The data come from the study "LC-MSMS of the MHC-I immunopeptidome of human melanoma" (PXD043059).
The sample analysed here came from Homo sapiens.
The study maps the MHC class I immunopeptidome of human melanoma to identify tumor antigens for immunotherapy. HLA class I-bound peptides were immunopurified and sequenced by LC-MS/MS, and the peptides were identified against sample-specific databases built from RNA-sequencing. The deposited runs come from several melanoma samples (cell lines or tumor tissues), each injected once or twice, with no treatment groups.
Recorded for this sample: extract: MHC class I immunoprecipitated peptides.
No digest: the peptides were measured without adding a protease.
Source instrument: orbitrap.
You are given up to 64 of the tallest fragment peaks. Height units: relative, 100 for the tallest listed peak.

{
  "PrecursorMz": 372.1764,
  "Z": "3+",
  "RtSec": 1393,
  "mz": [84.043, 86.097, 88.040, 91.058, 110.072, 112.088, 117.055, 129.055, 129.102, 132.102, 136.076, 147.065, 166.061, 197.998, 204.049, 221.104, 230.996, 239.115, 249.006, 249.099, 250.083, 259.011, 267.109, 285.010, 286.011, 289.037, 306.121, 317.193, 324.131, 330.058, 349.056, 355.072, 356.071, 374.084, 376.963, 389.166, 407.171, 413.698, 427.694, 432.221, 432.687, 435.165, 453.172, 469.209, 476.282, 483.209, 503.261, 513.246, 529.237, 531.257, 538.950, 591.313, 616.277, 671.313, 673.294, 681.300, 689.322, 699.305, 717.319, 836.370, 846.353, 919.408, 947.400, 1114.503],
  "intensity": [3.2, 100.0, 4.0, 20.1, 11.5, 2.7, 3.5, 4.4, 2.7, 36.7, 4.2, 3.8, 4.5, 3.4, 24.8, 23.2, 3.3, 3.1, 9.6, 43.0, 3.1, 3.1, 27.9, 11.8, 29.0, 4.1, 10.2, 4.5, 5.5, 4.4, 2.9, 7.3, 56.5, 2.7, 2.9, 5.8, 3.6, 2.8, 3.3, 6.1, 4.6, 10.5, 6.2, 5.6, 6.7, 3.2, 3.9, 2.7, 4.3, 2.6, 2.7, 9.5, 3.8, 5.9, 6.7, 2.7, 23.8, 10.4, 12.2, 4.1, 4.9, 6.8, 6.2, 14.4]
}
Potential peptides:
  EHGEADRSTL, very high
Mods: none
Chemical formula: C44H71N15O19
Monoisotopic mass: 1113.5051 Da
Protein's organism: Homo sapiens
Measured neutral mass: 1113.507 Da
Order not shown by the fragments: E1-H2, R7-T9
Fragment matches: 86.097 -> imm. L/I | 249.099 -> b2-H2O+ | 132.102 -> y1+ | 267.109 -> b2+ | 110.072 -> imm. H | 435.165 -> b4-H2O+ | 306.121 -> b3-H2O+ | 591.313 -> y5+ | 476.282 -> y4+ | 453.172 -> b4+ | 389.166 -> b7-H2O++ | 324.131 -> b3+ | 432.687 -> b8-H2O++ | 88.040 -> imm. D | 84.043 -> imm. E-H2O | 483.209 -> b9-H2O++ | 239.115 -> a2+ | 112.088 -> imm. R-NH3